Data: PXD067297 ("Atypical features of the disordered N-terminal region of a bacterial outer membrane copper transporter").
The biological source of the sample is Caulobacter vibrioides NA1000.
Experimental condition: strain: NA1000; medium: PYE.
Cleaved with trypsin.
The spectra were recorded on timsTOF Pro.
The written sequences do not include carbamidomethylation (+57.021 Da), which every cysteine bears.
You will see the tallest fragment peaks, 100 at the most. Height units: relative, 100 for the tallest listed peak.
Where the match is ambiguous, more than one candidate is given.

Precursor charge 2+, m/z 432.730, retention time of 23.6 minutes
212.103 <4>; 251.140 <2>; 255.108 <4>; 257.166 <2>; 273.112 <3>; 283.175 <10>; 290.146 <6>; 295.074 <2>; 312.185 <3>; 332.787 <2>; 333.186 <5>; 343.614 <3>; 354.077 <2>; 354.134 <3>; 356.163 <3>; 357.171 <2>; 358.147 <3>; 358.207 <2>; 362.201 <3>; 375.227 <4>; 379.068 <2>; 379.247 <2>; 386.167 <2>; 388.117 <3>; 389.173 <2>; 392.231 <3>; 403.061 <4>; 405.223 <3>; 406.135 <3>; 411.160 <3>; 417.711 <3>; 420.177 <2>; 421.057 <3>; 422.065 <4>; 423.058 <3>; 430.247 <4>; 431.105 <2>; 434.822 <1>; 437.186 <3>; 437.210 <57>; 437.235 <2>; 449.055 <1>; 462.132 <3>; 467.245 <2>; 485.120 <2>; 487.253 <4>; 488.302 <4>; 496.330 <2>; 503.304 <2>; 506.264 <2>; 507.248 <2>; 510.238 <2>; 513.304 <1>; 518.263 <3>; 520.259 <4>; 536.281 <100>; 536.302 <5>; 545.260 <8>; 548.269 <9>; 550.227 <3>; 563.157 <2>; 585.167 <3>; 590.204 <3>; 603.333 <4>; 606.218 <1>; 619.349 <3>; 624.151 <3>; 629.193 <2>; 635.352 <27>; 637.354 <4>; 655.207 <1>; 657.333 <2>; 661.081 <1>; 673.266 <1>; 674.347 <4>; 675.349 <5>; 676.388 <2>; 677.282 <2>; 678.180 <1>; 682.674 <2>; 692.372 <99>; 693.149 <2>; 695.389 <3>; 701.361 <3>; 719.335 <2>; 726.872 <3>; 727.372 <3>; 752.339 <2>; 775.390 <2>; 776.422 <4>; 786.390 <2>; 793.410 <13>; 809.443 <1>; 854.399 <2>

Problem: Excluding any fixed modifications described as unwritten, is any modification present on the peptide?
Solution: No, nothing to report.

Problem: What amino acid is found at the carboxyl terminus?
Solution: Arginine (R)

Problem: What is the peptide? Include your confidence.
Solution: ATGVVFDR (secure, 99%)

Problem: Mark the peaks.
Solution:
* 290.146 = y2
* 437.210 = y3
* 536.281 = y4
* 635.352 = y5
* 692.372 = y6
* 793.410 = y7
* 518.263 = y4-H2O
* 675.349 = y6-NH3
* 212.103 = b3-H2O

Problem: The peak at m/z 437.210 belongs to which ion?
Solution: Ion: y3. m/z: 437.210. Corresponds to the last 3 residues (FDR), charge 1+.

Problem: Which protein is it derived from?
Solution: Acylamino-acid-releasing enzyme (CCNA_02065, A0A0H3C9P9), residues 184 to 191.

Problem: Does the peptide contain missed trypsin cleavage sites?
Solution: Count: 0.

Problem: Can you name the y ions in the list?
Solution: y2, y3, y4, y5, y6 and y7.